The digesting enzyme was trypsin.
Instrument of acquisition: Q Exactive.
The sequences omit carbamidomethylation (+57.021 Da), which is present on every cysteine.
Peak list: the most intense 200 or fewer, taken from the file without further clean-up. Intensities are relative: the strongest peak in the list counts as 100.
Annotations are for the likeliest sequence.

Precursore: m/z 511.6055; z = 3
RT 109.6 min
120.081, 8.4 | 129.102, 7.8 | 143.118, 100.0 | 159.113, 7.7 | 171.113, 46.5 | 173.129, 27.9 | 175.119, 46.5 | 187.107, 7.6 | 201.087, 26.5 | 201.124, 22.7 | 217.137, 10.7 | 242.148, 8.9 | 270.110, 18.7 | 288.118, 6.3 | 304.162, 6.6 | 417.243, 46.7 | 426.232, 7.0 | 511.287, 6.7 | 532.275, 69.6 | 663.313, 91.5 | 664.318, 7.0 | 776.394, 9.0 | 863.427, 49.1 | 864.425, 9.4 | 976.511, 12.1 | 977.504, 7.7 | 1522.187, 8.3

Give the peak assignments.
143.12 a2+; 159.11 internal SV-CO; 171.11 b2+; 173.13 internal LS-CO; 175.12 y1+; 187.11 internal SV; 201.09 internal AE; 201.12 internal LS; 242.15 b3+; 270.11 internal AES-H2O; 288.12 internal AES; 304.16 y2+; 417.24 y3+; 532.28 y4+; 663.31 y5+; 664.32 y5+ isotope; 776.39 y6+; 863.43 y7+; 864.43 y7+ isotope; 976.51 y8+

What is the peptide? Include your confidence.
* GLAESVLSLMDLER (high, 99%)

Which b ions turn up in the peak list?
b2 and b3.

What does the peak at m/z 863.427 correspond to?
The identity of the m/z 863.427 peak is y7+: the last 7 residues (SLMDLER), charge 1+.